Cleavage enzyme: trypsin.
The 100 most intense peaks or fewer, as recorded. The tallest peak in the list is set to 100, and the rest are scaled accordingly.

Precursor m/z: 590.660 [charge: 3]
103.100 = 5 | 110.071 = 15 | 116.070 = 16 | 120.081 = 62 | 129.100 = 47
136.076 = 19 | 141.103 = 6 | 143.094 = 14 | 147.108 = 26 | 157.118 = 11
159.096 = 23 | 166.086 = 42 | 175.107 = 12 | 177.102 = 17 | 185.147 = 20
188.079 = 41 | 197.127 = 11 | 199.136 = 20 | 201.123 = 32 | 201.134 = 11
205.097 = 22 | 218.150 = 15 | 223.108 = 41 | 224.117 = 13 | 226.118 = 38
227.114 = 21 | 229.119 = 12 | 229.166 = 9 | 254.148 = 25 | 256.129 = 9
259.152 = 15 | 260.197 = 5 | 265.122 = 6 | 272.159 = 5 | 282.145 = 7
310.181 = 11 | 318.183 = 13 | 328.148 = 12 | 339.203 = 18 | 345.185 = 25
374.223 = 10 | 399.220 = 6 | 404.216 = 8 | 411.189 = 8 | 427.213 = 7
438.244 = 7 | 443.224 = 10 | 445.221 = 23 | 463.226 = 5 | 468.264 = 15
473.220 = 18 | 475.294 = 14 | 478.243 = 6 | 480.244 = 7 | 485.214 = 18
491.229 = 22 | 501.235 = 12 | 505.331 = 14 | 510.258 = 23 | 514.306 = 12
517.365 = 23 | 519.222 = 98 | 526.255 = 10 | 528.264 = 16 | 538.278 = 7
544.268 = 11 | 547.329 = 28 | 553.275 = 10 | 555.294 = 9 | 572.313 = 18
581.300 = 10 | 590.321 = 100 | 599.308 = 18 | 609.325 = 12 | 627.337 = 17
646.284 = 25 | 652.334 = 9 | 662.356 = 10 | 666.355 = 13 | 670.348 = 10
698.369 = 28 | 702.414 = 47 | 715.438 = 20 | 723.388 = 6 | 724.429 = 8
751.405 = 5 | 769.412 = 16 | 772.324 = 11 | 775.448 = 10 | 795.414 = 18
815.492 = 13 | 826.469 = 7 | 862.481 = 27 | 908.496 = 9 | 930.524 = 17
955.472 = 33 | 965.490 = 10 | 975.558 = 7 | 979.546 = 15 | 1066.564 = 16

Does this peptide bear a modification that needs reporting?
None.

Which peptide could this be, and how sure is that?
VPETTVAAADLLNTNIK
Posterior probability: 99%
Next best: none

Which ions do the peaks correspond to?
b2: 197.127
y2: 260.197
a4: 399.220
b4: 427.213
y4: 475.294
b5-H2O: 510.258
b5: 528.264
y11^2+: 572.313
b6-H2O: 609.325
b6: 627.337
b7: 698.369
y6: 702.414
b8-H2O: 751.405
b8: 769.412
y7: 815.492
y8: 930.524
b10: 955.472

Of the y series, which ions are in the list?
y2, y4, y6, y7, y8 and y11.

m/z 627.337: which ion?
m/z 627.337 = b6; the first 6 residues (VPETTV), charge 1+.

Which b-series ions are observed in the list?
b2, b4, b5, b6, b7, b8 and b10.

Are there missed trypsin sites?
It has none.